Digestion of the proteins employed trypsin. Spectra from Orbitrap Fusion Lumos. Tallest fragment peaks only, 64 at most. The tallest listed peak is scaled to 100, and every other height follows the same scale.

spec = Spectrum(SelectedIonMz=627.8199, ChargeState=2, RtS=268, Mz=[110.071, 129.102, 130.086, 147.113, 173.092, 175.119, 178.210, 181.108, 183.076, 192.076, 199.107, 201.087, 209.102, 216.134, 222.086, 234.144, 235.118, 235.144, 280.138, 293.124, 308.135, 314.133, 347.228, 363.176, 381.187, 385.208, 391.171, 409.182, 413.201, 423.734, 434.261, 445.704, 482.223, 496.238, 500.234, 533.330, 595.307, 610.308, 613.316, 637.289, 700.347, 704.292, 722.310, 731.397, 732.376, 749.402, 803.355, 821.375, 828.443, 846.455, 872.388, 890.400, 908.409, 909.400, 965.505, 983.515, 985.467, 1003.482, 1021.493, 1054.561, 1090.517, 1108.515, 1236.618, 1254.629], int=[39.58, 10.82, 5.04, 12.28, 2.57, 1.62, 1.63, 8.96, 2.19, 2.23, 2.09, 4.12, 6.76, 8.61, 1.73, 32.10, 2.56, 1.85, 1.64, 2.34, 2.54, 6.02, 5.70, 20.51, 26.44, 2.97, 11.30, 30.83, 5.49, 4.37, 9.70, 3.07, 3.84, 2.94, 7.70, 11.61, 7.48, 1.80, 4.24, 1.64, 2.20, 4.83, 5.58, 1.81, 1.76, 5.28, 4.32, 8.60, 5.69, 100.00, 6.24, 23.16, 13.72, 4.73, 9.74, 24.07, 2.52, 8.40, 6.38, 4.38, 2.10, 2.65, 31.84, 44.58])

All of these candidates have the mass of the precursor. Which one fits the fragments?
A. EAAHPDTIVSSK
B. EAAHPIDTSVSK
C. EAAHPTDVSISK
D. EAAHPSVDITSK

C (EAAHPTDVSISK).

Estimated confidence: 0.99
Explained peaks:
  147.113 y(1)
  234.144 y(2)
  347.228 y(3)
  434.261 y(4)
  533.330 y(5)
  749.402 y(7)
  846.455 y(8)
  423.734 y(8)^2
  983.515 y(9)
  1054.561 y(10)
  201.087 b(2)
  409.182 b(4)
  722.310 b(7)
  821.375 b(8)
  908.409 b(9)
  1021.493 b(10)
  1108.515 b(11)
  129.102 y(1)-18
  130.086 y(1)-17
  216.134 y(2)-18
  731.397 y(7)-18
  732.376 y(7)-17
  828.443 y(8)-18
  965.505 y(9)-18
  183.076 b(2)-18
  391.171 b(4)-18
  704.292 b(7)-18
  890.400 b(9)-18
  445.704 b(9)-18^2
  1003.482 b(10)-18
  1090.517 b(11)-18
  173.092 a(2)
  381.187 a(4)
  1254.629 precursor
  181.108 internal AH-28
  199.107 internal PT
  209.102 internal AH
  235.118 internal HP
  280.138 internal AAH
  314.133 internal PTD
  413.201 internal PTDV
  500.234 internal PTDVS
  613.316 internal PTDVSI
  110.071 imm(H)